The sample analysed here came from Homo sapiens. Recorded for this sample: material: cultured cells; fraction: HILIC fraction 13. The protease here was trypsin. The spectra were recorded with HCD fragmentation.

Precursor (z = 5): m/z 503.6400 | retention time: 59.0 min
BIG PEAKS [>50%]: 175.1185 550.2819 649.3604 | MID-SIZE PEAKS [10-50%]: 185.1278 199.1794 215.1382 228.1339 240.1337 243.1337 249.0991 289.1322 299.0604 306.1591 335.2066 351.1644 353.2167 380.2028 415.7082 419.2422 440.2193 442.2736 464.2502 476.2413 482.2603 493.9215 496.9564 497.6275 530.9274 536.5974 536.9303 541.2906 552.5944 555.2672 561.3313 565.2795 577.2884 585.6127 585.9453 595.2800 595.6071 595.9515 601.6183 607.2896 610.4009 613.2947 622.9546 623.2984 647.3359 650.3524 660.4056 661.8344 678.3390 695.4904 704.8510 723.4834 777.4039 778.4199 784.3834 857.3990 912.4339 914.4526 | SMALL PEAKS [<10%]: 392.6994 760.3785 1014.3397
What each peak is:
y1 +R 175.1185
y2 +M 306.1591
y3 +L 419.2422
y4 +M 550.2819
y5 +V 649.3604
y6 +Q 777.4039
y13^3 536.5974
y14^3 +M[Oxidation] 585.6127
y2-NH3 289.1322
y6-NH3 760.3785
b2-H2O 240.1337
b3-H2O 353.2167
b4-H2O 482.2603
b5-H2O 613.2947
y13^3 iso1 536.9303
y14^3 iso1 585.9453
Likeliest peptide: EKLEMEM[Oxidation]EAARHEHQVMLMR 80%; EKLEM[Oxidation]EMEAARHEHQVMLMR 10%
Too few site-determining ions to place the modification firmly.
Protein match: Non-POU domain-containing octamer-binding protein (NONO, Q15233)
Location: 294-313